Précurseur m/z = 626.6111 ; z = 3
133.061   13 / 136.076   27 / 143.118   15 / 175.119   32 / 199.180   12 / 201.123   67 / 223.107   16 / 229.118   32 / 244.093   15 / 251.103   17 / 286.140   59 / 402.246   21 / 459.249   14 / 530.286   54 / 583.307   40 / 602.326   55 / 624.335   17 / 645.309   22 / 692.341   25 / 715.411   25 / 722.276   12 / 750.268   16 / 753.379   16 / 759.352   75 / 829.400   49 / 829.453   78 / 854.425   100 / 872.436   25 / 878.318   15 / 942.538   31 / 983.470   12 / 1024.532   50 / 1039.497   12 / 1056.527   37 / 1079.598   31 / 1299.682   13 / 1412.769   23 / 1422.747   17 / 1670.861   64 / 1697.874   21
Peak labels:
175.12 y1+
459.25 y3+
530.29 y4+
645.31 y5+
759.35 y6+
872.44 y7+
750.27 b6+
878.32 b7+
854.43 y7-H2O+
983.47 y8-NH3+
722.28 a6+
Best hit: SC[Carbamidomethyl]HSMFQQINDAFHR
Confidence in the match: very high, 99%
Also possible: none in contention
Modifications: carbamidomethylation on C2 | Molecular formula: C79H116N26O24S2 | Calculated mass: 1876.8097 Da | Precursor mass error: +0.9 ppm | Share of listed intensity explained: 29% | Backbone bonds with an ion: 8 of 14 | From protein: Enhancer of mRNA-decapping protein 4 C-terminal domain-containing protein (NEMVEDRAFT_v1g220599, A7T0T8) | Organism: Nematostella vectensis | Measured neutral mass: 1876.811 Da | Order taken from the database: S1-F6, F13-H14

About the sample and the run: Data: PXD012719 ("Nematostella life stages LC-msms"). The sample was obtained from Nematostella vectensis. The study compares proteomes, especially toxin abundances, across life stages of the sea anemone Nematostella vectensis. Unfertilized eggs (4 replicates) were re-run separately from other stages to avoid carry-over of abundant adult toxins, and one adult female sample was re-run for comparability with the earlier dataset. The proteins underwent trypsin digestion. The instrument used was Q Exactive. Where isotope peaks gave a fragment's charge, it was converted to its singly charged m/z.